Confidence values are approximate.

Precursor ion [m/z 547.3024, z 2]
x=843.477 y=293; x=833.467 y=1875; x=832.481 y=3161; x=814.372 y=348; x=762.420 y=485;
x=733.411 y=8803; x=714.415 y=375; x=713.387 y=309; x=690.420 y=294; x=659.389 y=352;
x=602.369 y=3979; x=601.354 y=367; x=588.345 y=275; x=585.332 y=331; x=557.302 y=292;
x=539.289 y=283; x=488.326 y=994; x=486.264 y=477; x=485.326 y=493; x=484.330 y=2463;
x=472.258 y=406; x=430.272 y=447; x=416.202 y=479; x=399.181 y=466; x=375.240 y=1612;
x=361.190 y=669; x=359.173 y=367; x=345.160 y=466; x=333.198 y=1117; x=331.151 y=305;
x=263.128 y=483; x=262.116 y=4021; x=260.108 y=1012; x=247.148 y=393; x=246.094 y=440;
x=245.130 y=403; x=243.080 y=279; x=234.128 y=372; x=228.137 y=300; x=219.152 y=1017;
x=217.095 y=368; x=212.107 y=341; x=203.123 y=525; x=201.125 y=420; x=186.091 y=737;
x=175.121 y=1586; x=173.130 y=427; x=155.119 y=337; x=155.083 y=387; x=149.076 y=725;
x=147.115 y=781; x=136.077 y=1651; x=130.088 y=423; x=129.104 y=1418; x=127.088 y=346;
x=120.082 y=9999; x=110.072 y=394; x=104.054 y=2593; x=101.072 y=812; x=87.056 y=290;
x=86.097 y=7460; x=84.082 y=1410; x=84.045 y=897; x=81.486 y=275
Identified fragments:
m/z 175.12: y1 +R
m/z 375.24: y3 +LS
m/z 488.33: y4 +I
m/z 602.37: y5 +N
m/z 733.41: y6 +M
m/z 832.48: y7 +V
m/z 361.19: b4
m/z 245.13: y2-17
m/z 87.06: a2
m/z 234.13: a3
m/z 333.20: a4
m/z 173.13: internal LS-28
m/z 201.13: internal LS
m/z 219.15: internal FV-28
m/z 228.14: internal NI
m/z 246.09: internal MN
m/z 247.15: internal FV
m/z 86.10: immonium L/I
m/z 104.05: immonium M
m/z 120.08: immonium F
Proposed sequence: GGFVMNILSR
Posterior probability: 0.99
Not ruled out: -
Mods: none
Elemental formula: C48H80N14O13S
Monoisotopic mass: 1092.5750 Da
Explained intensity: 61%
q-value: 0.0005
Taxon: Homo sapiens
Neutral mass: 1092.590 Da
Termini: one end was not made by the enzyme
Order not shown by the fragments: G1-F3, L8-S9

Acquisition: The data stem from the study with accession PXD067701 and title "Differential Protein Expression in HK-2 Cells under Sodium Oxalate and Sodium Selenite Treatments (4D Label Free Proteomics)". This sample is of Homo sapiens origin. Sample conditions: strain: HK-2; material: cells. The digesting enzyme was trypsin. Instrument: Q Exactive, HCD.